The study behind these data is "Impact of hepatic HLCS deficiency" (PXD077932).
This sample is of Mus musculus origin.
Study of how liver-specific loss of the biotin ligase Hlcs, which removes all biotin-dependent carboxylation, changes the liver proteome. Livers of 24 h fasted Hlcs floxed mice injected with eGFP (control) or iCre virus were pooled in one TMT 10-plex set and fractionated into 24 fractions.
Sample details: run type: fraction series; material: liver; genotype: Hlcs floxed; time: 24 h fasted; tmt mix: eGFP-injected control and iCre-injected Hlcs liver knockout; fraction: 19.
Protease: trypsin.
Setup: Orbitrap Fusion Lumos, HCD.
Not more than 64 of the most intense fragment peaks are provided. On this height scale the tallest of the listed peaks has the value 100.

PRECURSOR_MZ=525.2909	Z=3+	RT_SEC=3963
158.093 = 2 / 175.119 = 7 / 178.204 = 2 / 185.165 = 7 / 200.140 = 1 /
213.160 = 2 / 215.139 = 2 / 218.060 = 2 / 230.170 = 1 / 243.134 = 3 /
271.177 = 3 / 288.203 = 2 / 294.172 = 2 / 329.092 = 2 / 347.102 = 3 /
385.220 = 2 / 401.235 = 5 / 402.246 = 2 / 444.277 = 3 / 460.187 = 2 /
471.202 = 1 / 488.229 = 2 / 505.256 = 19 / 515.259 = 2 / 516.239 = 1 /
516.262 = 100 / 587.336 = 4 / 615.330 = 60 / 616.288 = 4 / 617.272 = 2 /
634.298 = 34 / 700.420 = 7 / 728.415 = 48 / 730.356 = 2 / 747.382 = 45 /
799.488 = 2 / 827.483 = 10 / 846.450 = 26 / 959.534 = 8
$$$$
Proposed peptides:
- (+229.16)-GNDVLVIECNLR | confident
PTMs: a TMT 6/10/11-plex tag on the N-terminus
Formula: C64[13C]4H117N18[15N]O21S
Calculated mass: 1572.8497 Da
Measured neutral mass: 1572.851 Da
Peak labels: 158.093 y1-NH3 | 175.119 y1 | 185.165 int. VL-CO | 213.160 int. VL | 215.139 int. IE-CO | 218.060 int. CN | 230.170 tag ion | 243.134 int. IE | 271.177 y2-NH3 | 288.203 y2 | 329.092 int. ECN-H2O | 347.102 int. ECN | 385.220 y3-NH3 | 401.235 b2 | 402.246 y3 | 460.187 int. IECN | 488.229 y4-NH3 | 505.256 y4 | 516.262 b3 | 587.336 a4 | 615.330 b4 | 616.288 y5-H2O | 617.272 y5-NH3 | 634.298 y5 | 700.420 a5 | 728.415 b5 | 730.356 y6-NH3 | 747.382 y6 | 799.488 a6 | 827.483 b6 | 846.450 y7 | 959.534 y8